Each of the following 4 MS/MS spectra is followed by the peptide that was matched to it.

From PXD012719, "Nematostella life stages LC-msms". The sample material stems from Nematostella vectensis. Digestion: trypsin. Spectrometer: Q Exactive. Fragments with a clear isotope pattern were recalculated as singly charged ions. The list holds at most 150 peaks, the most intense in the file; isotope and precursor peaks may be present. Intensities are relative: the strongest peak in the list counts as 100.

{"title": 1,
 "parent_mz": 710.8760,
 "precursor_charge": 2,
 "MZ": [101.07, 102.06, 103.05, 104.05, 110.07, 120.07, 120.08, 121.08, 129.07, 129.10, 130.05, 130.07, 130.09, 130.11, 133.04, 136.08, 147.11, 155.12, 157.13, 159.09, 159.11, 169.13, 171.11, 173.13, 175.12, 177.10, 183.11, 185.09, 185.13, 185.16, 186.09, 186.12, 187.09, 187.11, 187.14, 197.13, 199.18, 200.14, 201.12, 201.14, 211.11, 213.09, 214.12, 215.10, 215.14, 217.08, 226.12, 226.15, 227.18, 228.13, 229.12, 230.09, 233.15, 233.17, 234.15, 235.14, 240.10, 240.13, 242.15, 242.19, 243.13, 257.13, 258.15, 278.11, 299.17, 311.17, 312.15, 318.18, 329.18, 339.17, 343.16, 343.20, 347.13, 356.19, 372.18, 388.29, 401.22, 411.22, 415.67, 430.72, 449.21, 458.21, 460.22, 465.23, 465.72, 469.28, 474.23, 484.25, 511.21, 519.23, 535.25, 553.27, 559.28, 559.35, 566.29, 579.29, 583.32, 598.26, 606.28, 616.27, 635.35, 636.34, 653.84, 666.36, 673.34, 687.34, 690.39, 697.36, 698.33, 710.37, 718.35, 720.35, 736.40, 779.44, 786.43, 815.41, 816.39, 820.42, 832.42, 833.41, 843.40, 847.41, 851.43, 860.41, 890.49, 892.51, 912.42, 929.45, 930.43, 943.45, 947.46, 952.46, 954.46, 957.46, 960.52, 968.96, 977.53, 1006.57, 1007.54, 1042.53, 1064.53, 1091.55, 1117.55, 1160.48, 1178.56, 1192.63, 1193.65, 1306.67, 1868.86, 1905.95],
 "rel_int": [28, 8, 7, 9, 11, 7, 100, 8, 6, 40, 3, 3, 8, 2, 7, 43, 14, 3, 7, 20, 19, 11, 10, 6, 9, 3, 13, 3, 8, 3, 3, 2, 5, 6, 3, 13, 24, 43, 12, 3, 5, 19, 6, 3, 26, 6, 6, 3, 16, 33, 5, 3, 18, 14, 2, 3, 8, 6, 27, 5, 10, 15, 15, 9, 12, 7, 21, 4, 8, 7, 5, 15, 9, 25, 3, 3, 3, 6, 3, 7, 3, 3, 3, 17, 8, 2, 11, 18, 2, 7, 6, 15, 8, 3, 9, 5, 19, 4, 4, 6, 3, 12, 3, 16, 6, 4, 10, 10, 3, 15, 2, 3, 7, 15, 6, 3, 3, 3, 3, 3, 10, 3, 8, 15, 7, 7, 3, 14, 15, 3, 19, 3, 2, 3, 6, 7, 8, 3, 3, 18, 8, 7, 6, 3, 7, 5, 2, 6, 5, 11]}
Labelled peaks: 120.07 = y1, 233.15 = y2, 228.13 = b2, 356.19 = b3, 484.25 = b4, 583.32 = b5, 697.36 = b6, 860.41 = b7, 947.46 = b8, 1117.55 = b10, 102.06 = y1-H2O, 215.14 = y2-H2O, 343.20 = y4-H2O, 820.42 = y8-H2O, 211.11 = b2-NH3, 339.17 = b3-NH3, 566.29 = b5-NH3, 843.40 = b7-NH3, 929.45 = b8-H2O, 930.43 = b8-NH3, 1042.53 = b9-H2O, 200.14 = a2, 240.13 = SIG-H2O internal, 242.15 = IGA internal, 258.15 = SIG internal, 329.18 = SIGA internal, 469.28 = LQQV internal, 101.07 = immonium Q, 136.08 = immonium Y, 201.14 = a2 isotope, 234.15 = y2 isotope
Best hit: NLQQVNYSIGALT - firm, 99%

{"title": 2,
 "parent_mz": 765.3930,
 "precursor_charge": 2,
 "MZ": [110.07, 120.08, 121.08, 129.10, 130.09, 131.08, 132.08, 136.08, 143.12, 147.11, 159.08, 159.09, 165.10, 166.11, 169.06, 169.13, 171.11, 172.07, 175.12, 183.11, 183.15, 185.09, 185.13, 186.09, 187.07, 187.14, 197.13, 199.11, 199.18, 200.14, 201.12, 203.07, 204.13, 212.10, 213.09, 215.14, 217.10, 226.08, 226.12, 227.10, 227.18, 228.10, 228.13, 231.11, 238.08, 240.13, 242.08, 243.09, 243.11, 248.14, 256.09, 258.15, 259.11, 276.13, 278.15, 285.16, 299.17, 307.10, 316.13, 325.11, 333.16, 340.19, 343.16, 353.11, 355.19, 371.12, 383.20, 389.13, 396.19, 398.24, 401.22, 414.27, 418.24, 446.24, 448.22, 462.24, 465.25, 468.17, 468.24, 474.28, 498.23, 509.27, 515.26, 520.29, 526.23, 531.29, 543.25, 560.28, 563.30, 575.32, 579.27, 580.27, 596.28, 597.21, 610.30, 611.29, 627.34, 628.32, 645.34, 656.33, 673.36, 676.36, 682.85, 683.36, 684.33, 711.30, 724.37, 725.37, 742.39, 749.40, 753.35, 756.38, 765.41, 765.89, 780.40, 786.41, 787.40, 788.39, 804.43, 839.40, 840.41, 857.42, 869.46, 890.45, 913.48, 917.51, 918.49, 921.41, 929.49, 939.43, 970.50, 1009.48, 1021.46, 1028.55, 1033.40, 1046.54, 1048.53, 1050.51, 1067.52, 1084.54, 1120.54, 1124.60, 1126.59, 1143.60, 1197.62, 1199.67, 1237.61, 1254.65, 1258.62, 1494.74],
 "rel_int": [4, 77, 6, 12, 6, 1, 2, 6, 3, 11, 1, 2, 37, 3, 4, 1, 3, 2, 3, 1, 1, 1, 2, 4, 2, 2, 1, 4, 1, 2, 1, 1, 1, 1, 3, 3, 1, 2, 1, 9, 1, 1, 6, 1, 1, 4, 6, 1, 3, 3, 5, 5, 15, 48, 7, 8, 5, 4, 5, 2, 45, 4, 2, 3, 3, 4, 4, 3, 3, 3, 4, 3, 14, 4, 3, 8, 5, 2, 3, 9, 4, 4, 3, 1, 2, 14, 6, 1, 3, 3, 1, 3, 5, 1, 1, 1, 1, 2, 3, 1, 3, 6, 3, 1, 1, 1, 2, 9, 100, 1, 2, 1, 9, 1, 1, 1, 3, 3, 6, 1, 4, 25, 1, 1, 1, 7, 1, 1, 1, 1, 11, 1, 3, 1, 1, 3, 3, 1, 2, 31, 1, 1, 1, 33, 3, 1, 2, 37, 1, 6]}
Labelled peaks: 147.11 = y1, 278.15 = y2, 474.28 = y4, 531.29 = y5, 645.34 = y6, 742.39 = y7, 857.42 = y8, 970.50 = y9, 1084.54 = y10, 1197.62 = y11, 1254.65 = y12, 276.13 = b2, 333.16 = b3, 446.24 = b4, 560.28 = b5, 673.36 = b6, 788.39 = b7, 129.10 = y1-H2O, 130.09 = y1-NH3, 725.37 = y7-NH3, 839.40 = y8-H2O, 1067.52 = y10-NH3, 1237.61 = y12-NH3, 682.85 = y13-H2O^2+, 259.11 = b2-NH3, 316.13 = b3-NH3, 543.25 = b5-NH3, 248.14 = a2, 418.24 = a4, 143.12 = GI-CO internal, 169.13 = PV-CO internal, 171.11 = GI internal, 172.07 = NG internal, 185.09 = DP-CO internal, 186.09 = QG internal, 197.13 = PV internal, 200.14 = IN-CO internal, 212.10 = PN internal, 213.09 = DP internal, 228.13 = IN internal, 231.11 = VM internal, 285.16 = GIN internal, 299.17 = QGI internal, 343.16 = NLD internal, 398.24 = GINL internal, 465.25 = PNGPV internal, 596.28 = PNGPVM internal, 120.08 = immonium F, 121.08 = immonium F isotope
Best hit: FQGINLDPNGPVMK - firm, 99%

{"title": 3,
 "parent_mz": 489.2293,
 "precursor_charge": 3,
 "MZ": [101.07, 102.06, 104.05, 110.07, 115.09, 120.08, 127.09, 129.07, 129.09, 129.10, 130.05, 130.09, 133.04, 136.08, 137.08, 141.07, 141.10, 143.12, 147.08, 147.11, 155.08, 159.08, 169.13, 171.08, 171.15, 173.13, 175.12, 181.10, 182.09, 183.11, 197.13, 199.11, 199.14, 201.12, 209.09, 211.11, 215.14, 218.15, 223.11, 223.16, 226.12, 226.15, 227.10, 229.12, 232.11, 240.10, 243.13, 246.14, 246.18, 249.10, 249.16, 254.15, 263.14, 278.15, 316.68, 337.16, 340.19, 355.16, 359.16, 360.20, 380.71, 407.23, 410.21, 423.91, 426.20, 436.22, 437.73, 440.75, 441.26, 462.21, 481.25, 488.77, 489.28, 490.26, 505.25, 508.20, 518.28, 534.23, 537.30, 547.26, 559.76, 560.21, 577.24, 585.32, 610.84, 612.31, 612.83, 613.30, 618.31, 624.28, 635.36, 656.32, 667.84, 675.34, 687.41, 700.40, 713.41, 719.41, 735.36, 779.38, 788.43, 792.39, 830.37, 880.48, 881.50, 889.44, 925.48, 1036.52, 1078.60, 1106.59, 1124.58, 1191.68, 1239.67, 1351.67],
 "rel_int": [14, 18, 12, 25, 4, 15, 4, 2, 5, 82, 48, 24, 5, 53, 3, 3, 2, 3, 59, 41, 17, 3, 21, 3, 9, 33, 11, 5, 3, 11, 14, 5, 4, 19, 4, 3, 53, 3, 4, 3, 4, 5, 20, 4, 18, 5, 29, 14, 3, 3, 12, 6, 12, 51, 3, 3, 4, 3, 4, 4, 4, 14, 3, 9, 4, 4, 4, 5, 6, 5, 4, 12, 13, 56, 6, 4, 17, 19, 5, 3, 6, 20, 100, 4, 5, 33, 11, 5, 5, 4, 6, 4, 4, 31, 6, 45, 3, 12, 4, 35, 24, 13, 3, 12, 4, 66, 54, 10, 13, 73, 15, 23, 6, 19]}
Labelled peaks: 147.11 = y1, 278.15 = y2, 508.20 = y4, 735.36 = y6, 792.39 = y7, 889.44 = y8, 462.21 = b3, 577.24 = b4, 830.37 = b7, 129.10 = y1-H2O, 130.09 = y1-NH3, 436.22 = y8-H2O^2+, 560.21 = b4-NH3, 254.15 = PGV internal, 359.16 = KDD internal, 104.05 = immonium M, 120.08 = immonium F
Best hit: (+43.01)-RFDDPGVKDDMK - good, 90%

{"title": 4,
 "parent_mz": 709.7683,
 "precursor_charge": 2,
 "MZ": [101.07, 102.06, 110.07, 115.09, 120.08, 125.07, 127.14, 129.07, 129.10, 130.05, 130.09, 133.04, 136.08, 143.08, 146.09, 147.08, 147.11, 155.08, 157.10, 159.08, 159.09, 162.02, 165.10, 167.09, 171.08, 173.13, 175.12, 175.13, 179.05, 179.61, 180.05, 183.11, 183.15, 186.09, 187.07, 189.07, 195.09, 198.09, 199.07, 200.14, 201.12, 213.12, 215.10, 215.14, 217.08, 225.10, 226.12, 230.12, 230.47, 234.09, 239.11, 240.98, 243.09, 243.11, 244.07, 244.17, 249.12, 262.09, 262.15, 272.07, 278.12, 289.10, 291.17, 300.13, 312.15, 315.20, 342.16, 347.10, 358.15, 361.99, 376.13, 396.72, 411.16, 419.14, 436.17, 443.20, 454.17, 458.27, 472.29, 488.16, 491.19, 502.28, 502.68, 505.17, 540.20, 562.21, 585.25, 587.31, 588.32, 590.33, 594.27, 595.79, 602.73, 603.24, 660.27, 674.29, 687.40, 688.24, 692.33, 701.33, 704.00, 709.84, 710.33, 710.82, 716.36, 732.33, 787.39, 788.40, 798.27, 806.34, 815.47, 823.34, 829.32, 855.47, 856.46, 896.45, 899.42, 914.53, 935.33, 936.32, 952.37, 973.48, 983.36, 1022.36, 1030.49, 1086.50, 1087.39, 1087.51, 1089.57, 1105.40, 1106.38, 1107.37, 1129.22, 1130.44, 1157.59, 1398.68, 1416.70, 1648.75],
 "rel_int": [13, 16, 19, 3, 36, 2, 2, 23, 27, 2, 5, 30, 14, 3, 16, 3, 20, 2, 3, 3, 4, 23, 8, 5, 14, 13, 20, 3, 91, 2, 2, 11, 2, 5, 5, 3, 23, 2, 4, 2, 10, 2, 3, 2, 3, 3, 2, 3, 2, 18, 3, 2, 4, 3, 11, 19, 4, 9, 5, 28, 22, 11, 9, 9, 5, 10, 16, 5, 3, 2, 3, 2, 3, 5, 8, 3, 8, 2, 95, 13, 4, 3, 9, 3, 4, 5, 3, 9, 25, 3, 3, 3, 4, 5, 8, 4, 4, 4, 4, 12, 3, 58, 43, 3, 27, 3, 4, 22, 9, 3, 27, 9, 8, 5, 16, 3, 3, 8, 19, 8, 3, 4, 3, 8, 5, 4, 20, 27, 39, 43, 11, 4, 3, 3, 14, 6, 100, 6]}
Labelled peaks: 179.05 = y1, 278.12 = y2, 660.27 = y6, 823.34 = y7, 983.36 = y8, 1130.44 = y9, 289.10 = b2, 436.17 = b3, 585.25 = y5-H2O, 272.07 = b2-NH3, 419.14 = b3-NH3, 798.27 = b6-H2O, 935.33 = b7-H2O, 936.32 = b7-NH3, 1022.36 = b8-H2O, 562.21 = b9-H2O^2+, 101.07 = a1, 358.15 = YGH internal, 110.07 = immonium H, 120.08 = immonium F, 133.04 = immonium C(cam), 136.08 = immonium Y, 180.05 = y1 isotope
Best hit: QC(+57.02)FC(+57.02)YGHSTVC(+57.02) - firm, 99%